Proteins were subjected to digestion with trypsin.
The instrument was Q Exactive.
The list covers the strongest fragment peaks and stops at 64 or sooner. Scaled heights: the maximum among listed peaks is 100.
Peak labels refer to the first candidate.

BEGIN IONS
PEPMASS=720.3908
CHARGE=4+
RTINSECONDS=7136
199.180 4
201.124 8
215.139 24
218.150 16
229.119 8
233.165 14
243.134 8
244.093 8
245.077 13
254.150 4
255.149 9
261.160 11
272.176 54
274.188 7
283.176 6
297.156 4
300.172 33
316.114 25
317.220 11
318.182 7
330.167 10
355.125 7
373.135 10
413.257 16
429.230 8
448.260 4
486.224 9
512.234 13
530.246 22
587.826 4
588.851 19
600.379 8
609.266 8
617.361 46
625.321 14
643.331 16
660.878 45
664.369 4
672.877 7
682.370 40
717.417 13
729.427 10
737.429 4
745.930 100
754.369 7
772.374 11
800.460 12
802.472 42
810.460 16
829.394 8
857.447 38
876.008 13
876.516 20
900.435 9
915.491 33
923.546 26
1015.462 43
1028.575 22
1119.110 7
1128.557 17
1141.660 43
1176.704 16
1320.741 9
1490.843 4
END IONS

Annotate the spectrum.
218.150 = y2, 317.220 = y3, 448.260 = y4, 682.370 = y6, 810.460 = y7, 923.546 = y8, 1176.704 = y11, 588.851 = y11^2, 617.361 = y12^2, 1320.741 = y13, 660.878 = y13^2, 717.417 = y14^2, 1490.843 = y15, 745.930 = y15^2, 802.472 = y16^2, 876.008 = y17^2, 215.139 = b2, 330.167 = b3, 530.246 = b5, 643.331 = b6, 772.374 = b7, 829.394 = b8, 900.435 = b9, 1015.462 = b10, 201.124 = y2-NH3, 512.234 = b5-H2O, 625.321 = b6-H2O, 754.369 = b7-H2O, 229.119 = LD internal, 233.165 = LF-CO internal, 243.134 = IE internal, 244.093 = GAD internal, 245.077 = DE internal, 254.150 = PGV internal, 261.160 = LF internal, 316.114 = DEA internal, 318.182 = FLG internal, 373.135 = EGAD internal, 876.516 = y17^2 isotope

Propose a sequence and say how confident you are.
TLDEAIEGADLFLGLSGPGVLKPHMVAK 99%
Further peaks fit a co-eluting peptide: WILIDAEGVVLGR, 2+, precursor 720.92. Ions: 300.172 = b2, 413.257 = b3, 600.379 = y6, 729.427 = y7, 800.460 = y8, 915.491 = y9, 1028.575 = y10, 1141.660 = y11